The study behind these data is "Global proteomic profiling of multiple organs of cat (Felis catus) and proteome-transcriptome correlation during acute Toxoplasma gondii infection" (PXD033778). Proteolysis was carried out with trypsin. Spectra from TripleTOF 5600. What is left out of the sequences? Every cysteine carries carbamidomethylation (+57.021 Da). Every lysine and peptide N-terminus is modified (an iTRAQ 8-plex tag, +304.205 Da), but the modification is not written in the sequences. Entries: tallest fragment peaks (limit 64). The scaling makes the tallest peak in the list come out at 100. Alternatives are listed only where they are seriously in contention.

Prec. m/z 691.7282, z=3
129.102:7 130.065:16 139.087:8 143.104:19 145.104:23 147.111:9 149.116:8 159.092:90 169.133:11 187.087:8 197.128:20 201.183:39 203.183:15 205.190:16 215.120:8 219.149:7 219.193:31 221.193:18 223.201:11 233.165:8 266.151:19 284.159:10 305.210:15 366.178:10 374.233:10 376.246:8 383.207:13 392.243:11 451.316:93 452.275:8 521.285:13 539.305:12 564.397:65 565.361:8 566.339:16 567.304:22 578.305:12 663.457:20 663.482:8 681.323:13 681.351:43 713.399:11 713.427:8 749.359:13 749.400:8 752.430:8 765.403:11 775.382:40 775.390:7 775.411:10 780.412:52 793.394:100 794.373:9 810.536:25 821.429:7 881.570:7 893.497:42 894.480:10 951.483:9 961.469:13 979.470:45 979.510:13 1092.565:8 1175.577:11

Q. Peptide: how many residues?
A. Length: 13 residues.

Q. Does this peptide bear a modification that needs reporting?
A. Modifications to report: none.

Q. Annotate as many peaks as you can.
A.
451.316  y1 +K
566.339  y2 +D
713.399  y3 +F
452.275  b1 +F
567.304  b2 +D
681.351  b3 +N
780.412  b4 +V
893.497  b5 +L
539.305  a2
284.159  int. PVS
305.210  whole tag

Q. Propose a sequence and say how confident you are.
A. FDNVLPVSLAFDK
Reliability: 99%

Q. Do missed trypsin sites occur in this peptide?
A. It has none.

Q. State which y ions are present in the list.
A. y1, y2 and y3.

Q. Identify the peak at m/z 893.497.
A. m/z: 893.497 | Ion: b5 | Description: the first 5 residues (FDNVL), charge 1+

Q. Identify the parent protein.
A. Ubiquitin-like modifier-activating enzyme ATG7 (CPT2, A0ABI7XJM3), residues 739 to 751.